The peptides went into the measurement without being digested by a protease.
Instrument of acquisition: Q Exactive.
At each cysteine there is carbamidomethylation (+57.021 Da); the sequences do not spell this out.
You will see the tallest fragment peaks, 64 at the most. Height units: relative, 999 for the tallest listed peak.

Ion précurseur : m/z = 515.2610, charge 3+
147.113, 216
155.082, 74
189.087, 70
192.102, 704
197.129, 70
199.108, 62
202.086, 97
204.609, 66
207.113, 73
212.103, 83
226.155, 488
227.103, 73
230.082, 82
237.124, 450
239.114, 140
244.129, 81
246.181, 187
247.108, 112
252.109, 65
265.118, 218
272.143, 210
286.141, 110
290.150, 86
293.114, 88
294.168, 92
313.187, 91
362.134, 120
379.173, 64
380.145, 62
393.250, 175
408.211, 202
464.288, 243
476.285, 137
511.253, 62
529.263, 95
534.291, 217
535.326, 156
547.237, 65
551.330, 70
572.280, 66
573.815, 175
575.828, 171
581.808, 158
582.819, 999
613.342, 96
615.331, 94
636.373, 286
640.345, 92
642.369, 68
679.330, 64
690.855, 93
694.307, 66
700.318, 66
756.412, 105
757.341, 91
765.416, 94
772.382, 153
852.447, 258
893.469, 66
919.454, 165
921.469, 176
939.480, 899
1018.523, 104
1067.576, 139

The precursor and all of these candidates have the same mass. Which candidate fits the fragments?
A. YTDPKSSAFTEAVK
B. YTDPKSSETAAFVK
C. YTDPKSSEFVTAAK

Candidate B, YTDPKSSETAAFVK. Number of matched b and y ions: 11 for A, 16 for B and 11 for C.

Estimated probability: 0.99
Fragment annotation: 582.819 y11++, 939.480 y9, 226.155 int. PK, 237.124 a2, 636.373 y6, 852.447 y8, 464.288 y4, 265.118 b2, 534.291 y10++, 147.113 y1, 246.181 y2, 921.469 y9-H2O, 393.250 y3, 573.815 y11-H2O++, 535.326 y5, 772.382 parent++, 1067.576 y10, 362.134 b3-H2O, 247.108 b2-H2O, 529.263 int. PKSSE, 765.416 y7, 690.855 y13++, 313.187 int. PKS, 290.150 int. AAF, 244.129 int. TAA, 197.129 y3++, 380.145 b3